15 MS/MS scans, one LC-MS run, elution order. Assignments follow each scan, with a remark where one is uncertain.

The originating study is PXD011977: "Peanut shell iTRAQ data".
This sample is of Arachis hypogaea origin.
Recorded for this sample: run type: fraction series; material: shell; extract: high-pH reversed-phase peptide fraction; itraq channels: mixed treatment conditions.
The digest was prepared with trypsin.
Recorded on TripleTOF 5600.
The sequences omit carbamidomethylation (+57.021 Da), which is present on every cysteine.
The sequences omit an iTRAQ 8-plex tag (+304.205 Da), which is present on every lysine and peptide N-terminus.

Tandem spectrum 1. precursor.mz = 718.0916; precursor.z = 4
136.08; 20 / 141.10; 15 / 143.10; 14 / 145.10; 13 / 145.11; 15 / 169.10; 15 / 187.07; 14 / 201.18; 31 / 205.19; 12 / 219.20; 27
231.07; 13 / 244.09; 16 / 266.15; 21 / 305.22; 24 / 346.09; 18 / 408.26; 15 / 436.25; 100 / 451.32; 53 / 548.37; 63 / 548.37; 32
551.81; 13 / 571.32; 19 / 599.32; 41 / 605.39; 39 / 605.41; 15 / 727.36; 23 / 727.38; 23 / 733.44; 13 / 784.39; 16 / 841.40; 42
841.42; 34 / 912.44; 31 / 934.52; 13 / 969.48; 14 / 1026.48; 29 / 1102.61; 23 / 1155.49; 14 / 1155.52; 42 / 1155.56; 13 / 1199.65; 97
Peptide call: MYQGGAGGEVDDDAPPAGGSGAGPK
Match probability: 0.99
Ions assigned: [(408.26, "a1"), (436.25, "b1"), (451.32, "y1"), (548.37, "y2"), (551.81, "y10++"), (571.32, "a2"), (599.32, "b2"), (605.39, "y3"), (727.38, "b3"), (733.44, "y5"), (784.39, "b4"), (841.42, "b5"), (912.44, "b6"), (934.52, "y8"), (969.48, "b7"), (1026.48, "b8"), (1102.61, "y10"), (1155.52, "b9"), (1199.65, "y11")]

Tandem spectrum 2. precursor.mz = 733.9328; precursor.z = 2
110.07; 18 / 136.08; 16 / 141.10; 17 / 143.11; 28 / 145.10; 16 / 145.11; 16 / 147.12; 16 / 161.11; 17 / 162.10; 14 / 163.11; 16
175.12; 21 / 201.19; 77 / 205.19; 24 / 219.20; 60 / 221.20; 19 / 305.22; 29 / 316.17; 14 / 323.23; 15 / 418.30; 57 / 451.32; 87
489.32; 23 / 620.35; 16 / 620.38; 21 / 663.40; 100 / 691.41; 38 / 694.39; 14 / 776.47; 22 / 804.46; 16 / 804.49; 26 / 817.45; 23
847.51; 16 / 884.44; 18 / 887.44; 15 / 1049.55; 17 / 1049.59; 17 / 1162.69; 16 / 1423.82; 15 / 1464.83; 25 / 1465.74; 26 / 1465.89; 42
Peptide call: LAMAIPDK
Match probability: 0.99
Ions assigned: [(316.17, "int(MAI)"), (418.30, "b1"), (451.32, "y1"), (620.38, "b3"), (663.40, "y3"), (691.41, "b4"), (776.47, "y4"), (804.49, "b5"), (847.51, "y5"), (1049.59, "y7")]

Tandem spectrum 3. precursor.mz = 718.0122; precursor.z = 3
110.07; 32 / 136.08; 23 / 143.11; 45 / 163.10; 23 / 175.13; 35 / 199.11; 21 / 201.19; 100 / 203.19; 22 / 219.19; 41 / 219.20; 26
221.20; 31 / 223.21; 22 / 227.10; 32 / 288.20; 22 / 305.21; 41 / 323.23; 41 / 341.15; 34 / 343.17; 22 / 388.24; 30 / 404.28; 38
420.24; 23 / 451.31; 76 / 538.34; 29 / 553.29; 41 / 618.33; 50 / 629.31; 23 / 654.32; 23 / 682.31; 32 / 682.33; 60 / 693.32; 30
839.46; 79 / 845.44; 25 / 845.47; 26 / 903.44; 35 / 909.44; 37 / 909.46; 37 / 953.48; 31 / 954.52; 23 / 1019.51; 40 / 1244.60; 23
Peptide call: TM[+15.9949]EINPENPIM[+15.9949]EELR
Match probability: 0.90
Ions assigned: [(288.20, "y2"), (305.21, "intact tag"), (553.29, "b2"), (682.33, "b3"), (693.32, "y5"), (839.46, "y7-CH4SO"), (909.46, "b5")]

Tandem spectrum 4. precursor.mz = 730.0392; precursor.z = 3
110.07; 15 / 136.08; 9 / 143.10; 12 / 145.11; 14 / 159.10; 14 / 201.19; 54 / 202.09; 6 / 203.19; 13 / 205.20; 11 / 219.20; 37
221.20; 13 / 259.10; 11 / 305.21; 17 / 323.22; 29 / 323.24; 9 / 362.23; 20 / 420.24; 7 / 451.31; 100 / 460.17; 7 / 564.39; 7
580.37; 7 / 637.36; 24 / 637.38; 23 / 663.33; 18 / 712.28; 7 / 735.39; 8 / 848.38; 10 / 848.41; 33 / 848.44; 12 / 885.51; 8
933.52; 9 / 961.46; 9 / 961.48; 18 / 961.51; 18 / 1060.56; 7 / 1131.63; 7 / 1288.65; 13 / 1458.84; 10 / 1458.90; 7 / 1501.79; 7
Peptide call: GWDQGLLGM[+15.9949]CLGEK
Match probability: 0.99
Ions assigned: [(305.21, "intact tag"), (362.23, "b1"), (451.31, "y1"), (580.37, "y2"), (637.38, "y3"), (663.33, "b3"), (848.41, "b5"), (961.51, "b6"), (1131.63, "b8")]

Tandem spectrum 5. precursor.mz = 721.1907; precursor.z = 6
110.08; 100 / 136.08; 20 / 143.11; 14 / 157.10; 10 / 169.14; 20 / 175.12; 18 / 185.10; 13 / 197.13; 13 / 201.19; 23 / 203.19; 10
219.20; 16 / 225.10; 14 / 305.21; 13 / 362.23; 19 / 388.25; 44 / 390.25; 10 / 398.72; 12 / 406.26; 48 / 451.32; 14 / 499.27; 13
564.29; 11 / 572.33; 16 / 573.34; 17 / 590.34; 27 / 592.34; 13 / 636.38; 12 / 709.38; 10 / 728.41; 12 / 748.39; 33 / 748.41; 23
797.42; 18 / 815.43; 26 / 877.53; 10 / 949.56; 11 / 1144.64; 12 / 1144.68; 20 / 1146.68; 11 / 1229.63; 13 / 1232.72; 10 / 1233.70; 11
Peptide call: RPEEIGAGDQGHM[+15.9949]FGYATDETPELMPLSHVLATK
Match probability: 0.30
Other contenders: RPEEIGAGDQGHMFGYATDETPELM[+15.9949]PLSHVLATK 0.25; SHKNQHGNNAVPTAGEPHTNATSSSTHQENEK 0.15; another sequence or form 0.30
Ions assigned, taking the likeliest candidate: [(305.21, "intact tag"), (451.32, "y1"), (1229.63, "b9")]

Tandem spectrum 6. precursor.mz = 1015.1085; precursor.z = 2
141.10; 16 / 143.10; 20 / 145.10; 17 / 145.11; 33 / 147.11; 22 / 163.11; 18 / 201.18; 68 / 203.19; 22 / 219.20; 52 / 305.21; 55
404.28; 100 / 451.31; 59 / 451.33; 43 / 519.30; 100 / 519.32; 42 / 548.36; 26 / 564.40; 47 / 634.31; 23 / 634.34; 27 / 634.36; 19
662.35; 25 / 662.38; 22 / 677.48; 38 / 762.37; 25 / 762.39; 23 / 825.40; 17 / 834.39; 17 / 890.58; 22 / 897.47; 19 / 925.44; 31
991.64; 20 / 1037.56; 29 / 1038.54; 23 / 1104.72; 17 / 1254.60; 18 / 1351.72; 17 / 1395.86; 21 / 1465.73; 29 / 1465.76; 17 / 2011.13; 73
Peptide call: ITDQYLTNVLLK
Match probability: 0.99
Ions assigned: [(305.21, "intact tag"), (451.33, "y1"), (564.40, "y2"), (634.36, "b3"), (677.48, "y3"), (890.58, "y5"), (991.64, "y6"), (1104.72, "y7"), (1395.86, "y9")]

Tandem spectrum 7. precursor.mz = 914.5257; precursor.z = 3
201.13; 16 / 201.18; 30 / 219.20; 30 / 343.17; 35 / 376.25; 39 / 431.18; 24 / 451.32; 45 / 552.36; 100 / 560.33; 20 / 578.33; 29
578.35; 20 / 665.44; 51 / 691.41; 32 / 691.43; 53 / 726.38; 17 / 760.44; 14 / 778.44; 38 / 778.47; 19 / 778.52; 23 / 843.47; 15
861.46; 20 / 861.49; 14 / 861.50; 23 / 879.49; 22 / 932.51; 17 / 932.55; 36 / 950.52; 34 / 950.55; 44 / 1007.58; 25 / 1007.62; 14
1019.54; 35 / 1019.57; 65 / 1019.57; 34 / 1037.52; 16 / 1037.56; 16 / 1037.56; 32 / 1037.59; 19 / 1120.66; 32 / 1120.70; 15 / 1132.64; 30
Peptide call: ATTLSTASIDDAAVINDLITK
Match probability: 0.99
Ions assigned: [(376.25, "b1"), (431.18, "int(SIDD)"), (451.32, "y1"), (552.36, "y2"), (560.33, "b3-H2O"), (578.35, "b3"), (665.44, "y3"), (691.43, "b4"), (760.44, "b5-H2O"), (778.47, "b5"), (778.52, "y4"), (861.50, "b6-H2O"), (879.49, "b6"), (932.55, "b7-H2O"), (950.55, "b7"), (1007.62, "y6"), (1019.57, "b8-H2O"), (1037.56, "b8"), (1120.70, "y7"), (1132.64, "b9-H2O")]

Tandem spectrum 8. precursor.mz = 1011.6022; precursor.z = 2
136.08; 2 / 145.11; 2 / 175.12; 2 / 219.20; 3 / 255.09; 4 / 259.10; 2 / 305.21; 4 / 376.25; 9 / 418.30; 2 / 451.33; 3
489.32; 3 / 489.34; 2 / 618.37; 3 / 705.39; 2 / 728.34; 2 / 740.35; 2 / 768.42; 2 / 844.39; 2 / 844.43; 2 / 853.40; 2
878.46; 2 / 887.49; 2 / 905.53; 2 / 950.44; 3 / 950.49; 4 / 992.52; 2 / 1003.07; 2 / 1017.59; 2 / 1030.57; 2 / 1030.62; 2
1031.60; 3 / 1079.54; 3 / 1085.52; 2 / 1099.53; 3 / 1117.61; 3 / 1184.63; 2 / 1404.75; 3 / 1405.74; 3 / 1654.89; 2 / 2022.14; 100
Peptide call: ALESSLSPIVIFATNR
Match probability: 0.90
Ions assigned: [(376.25, "b1"), (489.34, "b2"), (618.37, "b3"), (705.39, "b4"), (905.53, "b6"), (1003.07, "p-NH3++"), (1030.62, "y9")]

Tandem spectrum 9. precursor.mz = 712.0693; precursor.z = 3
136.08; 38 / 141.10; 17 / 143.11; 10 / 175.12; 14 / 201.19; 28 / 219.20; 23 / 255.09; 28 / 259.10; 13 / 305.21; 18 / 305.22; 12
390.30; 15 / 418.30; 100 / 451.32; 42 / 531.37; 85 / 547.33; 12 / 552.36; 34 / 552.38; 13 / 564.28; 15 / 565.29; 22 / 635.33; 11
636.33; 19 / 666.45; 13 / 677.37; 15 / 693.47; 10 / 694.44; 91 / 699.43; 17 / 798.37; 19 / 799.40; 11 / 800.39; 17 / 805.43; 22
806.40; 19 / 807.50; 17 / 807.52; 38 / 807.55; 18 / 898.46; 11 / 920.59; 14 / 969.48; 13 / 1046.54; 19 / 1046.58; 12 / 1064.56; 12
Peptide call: LLYLLNQGDTFTK
Match probability: 0.99
Ions assigned: [(390.30, "a1"), (418.30, "b1"), (451.32, "y1"), (531.37, "b2"), (552.36, "y2"), (666.45, "a3"), (694.44, "b3"), (699.43, "y3"), (807.52, "b4"), (898.46, "y5-NH3"), (920.59, "b5")]

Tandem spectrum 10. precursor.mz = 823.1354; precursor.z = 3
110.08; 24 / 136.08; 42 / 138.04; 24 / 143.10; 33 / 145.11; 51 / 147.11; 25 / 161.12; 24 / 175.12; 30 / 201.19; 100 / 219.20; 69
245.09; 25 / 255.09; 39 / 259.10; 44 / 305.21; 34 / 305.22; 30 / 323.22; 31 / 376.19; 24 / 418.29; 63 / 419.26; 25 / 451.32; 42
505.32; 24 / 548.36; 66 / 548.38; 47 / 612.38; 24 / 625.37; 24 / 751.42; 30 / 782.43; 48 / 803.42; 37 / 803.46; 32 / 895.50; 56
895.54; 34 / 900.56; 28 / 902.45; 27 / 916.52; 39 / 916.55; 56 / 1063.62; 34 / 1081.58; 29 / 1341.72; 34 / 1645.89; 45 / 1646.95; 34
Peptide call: NSPSIIFIDELDSIAPK
Match probability: 0.90
Ions assigned: [(419.26, "b1"), (451.32, "y1"), (548.38, "y2"), (803.46, "b5"), (916.55, "b6"), (1063.62, "b7"), (1646.95, "y12-H2O")]

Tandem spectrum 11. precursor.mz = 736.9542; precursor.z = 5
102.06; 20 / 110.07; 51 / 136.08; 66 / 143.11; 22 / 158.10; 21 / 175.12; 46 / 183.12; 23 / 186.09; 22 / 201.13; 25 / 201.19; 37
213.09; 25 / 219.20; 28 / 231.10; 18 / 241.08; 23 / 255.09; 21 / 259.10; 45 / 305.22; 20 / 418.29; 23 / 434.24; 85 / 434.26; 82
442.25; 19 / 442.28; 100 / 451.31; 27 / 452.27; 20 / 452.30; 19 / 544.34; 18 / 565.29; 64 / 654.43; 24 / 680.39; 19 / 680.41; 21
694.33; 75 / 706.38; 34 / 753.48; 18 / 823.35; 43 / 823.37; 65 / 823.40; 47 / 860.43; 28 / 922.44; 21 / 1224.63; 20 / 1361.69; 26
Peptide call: EMEEVEGQTEEVIFDHLHATAFQYTPLGR
Match probability: 0.90
Ions assigned: [(175.12, "y1"), (434.24, "b1"), (442.28, "y4"), (565.29, "b2"), (694.33, "b3"), (706.38, "y6"), (823.37, "b4"), (922.44, "b5"), (1224.63, "y11"), (1361.69, "y12")]

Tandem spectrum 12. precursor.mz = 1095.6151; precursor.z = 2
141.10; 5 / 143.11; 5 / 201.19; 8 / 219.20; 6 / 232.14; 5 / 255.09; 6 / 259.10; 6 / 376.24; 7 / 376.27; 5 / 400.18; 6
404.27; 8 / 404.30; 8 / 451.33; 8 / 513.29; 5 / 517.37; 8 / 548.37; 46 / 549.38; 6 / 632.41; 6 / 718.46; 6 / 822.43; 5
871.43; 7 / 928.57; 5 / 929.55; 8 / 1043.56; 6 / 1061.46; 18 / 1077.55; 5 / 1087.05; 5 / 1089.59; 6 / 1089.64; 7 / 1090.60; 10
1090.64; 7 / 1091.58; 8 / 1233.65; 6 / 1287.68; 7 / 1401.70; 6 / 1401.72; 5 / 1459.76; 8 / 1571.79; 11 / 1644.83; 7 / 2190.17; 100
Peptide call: AHTSVFNTLLQVLDDGR
Match probability: 0.60
Other contenders: AGVPFQQGLIRSHYVGR via the M+1 peak 0.05; another sequence or form 0.35
More than one peptide fits the precursor and some of the fragments.
Ions assigned, taking the likeliest candidate: [(232.14, "y2"), (376.24, "b1"), (1043.56, "b7-H2O")]

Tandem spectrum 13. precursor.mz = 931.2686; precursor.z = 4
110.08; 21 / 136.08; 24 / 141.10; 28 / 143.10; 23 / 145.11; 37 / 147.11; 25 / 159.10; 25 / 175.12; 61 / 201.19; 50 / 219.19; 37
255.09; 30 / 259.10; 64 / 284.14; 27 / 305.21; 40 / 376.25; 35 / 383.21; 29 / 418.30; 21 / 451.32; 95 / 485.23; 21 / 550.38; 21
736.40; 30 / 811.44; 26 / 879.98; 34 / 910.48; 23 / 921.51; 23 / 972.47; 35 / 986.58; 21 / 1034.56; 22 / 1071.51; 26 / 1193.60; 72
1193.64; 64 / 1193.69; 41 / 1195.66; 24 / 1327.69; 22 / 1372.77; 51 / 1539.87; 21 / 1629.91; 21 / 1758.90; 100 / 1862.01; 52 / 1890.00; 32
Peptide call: KGGAYTGEVSAEMLVNLSIPWVIIGHSER
Match probability: 0.90
Ions assigned: [(175.12, "y1"), (305.21, "intact tag"), (811.44, "y7"), (879.98, "b12++"), (1193.64, "y10"), (1372.77, "b8"), (1629.91, "b11"), (1862.01, "a13"), (1890.00, "b13")]

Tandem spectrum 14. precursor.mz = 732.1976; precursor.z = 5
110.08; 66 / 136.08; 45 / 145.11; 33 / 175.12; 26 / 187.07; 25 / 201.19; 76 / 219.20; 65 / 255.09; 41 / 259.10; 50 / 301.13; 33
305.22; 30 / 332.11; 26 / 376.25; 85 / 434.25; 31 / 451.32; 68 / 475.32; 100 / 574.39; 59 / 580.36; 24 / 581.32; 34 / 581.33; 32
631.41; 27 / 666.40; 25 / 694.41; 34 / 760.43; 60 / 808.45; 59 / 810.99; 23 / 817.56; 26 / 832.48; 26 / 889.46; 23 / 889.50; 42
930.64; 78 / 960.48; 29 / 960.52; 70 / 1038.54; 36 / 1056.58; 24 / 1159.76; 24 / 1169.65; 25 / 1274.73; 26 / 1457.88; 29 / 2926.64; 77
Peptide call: AVVGEEALSSEDLLYLEFLDKFEK
Match probability: 0.90
Ions assigned: [(332.11, "int(SED)"), (376.25, "b1"), (451.32, "y1"), (475.32, "b2"), (574.39, "b3"), (580.36, "y2"), (631.41, "b4"), (832.48, "y8++"), (889.50, "b6"), (960.52, "b7"), (1274.73, "y5")]

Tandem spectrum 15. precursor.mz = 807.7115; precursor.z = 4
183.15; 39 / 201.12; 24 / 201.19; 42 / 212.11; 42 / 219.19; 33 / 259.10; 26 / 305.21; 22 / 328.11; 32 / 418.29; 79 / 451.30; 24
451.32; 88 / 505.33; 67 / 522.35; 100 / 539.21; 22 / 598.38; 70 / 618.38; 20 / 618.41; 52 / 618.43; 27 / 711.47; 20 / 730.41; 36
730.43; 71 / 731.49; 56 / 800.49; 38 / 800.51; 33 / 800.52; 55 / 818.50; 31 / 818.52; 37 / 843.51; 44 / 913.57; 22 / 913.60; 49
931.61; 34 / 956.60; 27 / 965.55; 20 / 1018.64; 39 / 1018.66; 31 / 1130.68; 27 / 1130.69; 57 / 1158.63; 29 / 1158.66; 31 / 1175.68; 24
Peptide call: TVLLSIQALLSAPNPDDPLSENIAK
Match probability: 0.90
Ions assigned: [(328.11, "int(PDD)"), (451.32, "y1"), (505.33, "b2"), (522.35, "y2"), (539.21, "int(PNPDD)"), (618.41, "b3"), (731.49, "b4"), (800.52, "b5-H2O"), (818.52, "b5"), (913.60, "b6-H2O"), (931.61, "b6"), (965.55, "y6"), (1130.69, "b8"), (1158.66, "y8-NH3"), (1175.68, "y8")]